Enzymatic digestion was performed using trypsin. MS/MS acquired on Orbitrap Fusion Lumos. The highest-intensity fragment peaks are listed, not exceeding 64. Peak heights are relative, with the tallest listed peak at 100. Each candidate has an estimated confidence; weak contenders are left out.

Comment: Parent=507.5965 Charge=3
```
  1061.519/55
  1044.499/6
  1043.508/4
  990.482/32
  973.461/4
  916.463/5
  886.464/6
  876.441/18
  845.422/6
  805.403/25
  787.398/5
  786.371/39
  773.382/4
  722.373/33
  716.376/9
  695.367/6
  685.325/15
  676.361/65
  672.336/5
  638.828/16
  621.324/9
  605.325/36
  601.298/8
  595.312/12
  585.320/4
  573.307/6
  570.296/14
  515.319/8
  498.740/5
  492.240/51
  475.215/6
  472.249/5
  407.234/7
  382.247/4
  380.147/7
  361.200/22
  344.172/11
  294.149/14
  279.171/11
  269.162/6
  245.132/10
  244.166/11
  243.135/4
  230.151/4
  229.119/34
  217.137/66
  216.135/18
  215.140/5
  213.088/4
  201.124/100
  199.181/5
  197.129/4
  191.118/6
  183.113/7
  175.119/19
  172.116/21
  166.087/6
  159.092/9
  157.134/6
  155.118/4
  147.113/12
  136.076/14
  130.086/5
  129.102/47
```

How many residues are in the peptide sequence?
Number of residues: 13.

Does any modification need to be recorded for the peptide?
Modifications to report: none.

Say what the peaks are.
159.09 (immonium W); 175.12 (y1); 183.11 (int. LS-H2O); 201.12 (int. LS); 216.14 (int. SK); 217.14 (a2); 245.13 (b2); 344.17 (y2-NH3); 361.20 (y2); 475.22 (y3-NH3); 492.24 (y3); 595.31 (y10 2+); 605.33 (y4); 638.83 (y11 2+); 676.36 (y5); 695.37 (y12 2+); 716.38 (b7); 787.40 (y6-H2O); 805.40 (y6); 845.42 (b8); 876.44 (y7); 916.46 (b9); 973.46 (y8-NH3); 990.48 (y8); 1043.51 (y9-H2O); 1044.50 (y9-NH3); 1061.52 (y9)

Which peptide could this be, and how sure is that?
MLSKANAEALMWR (confident, 99%)

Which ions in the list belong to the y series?
y1, y2, y3, y4, y5, y6, y7, y8, y9, y10, y11 and y12.

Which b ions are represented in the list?
b2, b7, b8 and b9.

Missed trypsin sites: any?
Yes, 1: after K4.